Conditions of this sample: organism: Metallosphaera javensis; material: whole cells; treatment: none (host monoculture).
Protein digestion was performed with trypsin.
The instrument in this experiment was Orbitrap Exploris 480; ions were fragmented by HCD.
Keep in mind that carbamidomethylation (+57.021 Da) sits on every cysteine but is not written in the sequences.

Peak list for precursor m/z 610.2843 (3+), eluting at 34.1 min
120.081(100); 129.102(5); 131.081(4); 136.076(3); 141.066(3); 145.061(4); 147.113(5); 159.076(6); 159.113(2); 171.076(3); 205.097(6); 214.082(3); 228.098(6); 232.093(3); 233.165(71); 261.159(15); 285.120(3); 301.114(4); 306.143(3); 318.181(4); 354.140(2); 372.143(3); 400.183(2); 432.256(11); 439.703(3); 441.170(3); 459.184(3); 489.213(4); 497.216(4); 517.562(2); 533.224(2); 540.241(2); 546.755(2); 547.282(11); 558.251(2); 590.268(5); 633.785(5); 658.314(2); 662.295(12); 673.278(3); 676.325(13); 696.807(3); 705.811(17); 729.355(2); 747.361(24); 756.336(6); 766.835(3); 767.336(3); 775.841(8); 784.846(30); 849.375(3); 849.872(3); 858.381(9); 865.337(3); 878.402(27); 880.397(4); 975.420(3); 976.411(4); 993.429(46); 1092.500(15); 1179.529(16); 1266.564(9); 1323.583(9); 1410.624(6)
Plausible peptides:
1) LFGTSGSSVDMAEDREK	99%
Mods: none | Formula: C75H121N21O30S | Precursor error: +0.1 ppm | Intensity explained: 89% | Backbone bonds with an ion: 15 of 16 | Precursor neutral mass: 1827.831 Da | Order not fixed by the main ion series: R15-E16
Interpreted peaks:
120.081(100) imm. F; 129.102(5) y1-18; 131.081(4) int(GT-28); 136.076(3) n/a; 141.066(3) int(GT-18); 145.061(4) int(SG); 147.113(5) y1; 159.076(6) int(GT); 159.113(2) n/a; 171.076(3) n/a; 205.097(6) int(FG); 214.082(3) int(SGS-18); 228.098(6) n/a; 232.093(3) int(SGS); 233.165(71) a2; 261.159(15) b2; 285.120(3) n/a; 301.114(4) n/a; 306.143(3) int(FGT); 318.181(4) b3; 354.140(2) n/a; 372.143(3) n/a; 400.183(2) n/a; 432.256(11) y3; 439.703(3) y7^2+; 441.170(3) n/a; 459.184(3) n/a; 489.213(4) n/a; 497.216(4) y8^2+; 517.562(2) n/a; 533.224(2) n/a; 540.241(2) n/a; 546.755(2) y9^2+; 547.282(11) y4; 558.251(2) n/a; 590.268(5) y10^2+; 633.785(5) y11^2+; 658.314(2) y5-18; 662.295(12) y12^2+; 673.278(3) n/a; 676.325(13) y5; 696.807(3) y13-18^2+; 705.811(17) y13^2+; 729.355(2) y6-18; 747.361(24) y6; 756.336(6) y14^2+; 766.835(3) n/a; 767.336(3) n/a; 775.841(8) y15-18^2+; 784.846(30) y15^2+; 849.375(3) y16-18^2+; 849.872(3) y16-17^2+; 858.381(9) y16^2+; 865.337(3) n/a; 878.402(27) y7; 880.397(4) n/a; 975.420(3) y8-18; 976.411(4) y8-17; 993.429(46) y8; 1092.500(15) y9; 1179.529(16) y10; 1266.564(9) y11; 1323.583(9) y12; 1410.624(6) y13